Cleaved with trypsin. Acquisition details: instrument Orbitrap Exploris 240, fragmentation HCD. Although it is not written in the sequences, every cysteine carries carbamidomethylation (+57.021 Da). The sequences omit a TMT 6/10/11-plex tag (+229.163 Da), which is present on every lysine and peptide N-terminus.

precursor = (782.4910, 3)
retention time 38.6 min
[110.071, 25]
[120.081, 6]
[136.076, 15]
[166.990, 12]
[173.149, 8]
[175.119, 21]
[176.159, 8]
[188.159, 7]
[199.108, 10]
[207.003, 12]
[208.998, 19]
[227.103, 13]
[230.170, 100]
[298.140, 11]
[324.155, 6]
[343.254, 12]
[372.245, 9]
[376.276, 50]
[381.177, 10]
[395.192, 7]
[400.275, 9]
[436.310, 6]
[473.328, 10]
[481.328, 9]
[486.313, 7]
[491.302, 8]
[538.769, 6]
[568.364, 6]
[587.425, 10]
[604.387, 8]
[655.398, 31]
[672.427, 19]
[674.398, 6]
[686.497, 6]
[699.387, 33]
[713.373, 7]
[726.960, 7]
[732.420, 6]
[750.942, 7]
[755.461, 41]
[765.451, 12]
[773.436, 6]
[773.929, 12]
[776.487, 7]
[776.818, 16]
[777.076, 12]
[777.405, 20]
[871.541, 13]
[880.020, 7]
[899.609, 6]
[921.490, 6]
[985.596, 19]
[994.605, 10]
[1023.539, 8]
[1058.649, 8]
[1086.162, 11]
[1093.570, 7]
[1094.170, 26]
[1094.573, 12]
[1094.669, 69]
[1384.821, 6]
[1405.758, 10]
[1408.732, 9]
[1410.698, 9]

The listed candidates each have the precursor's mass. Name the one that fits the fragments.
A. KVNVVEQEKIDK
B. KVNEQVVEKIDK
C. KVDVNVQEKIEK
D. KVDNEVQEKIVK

The answer is A, KVNVVEQEKIDK.

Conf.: 0.99
Matched peaks: y(1) 376.276, y(2) 491.302, y(3) 604.387, y(4)(2+) 481.328, y(7)(2+) 674.398, y(11)(2+) 880.020, b(1) 587.425, b(2) 686.497, b(4) 899.609, b(8) 1384.821, b(9)(2+) 871.541, b(11)(2+) 985.596, precursor-H2O(3+) 776.487, precursor-NH3(3+) 776.818, tag ion 230.170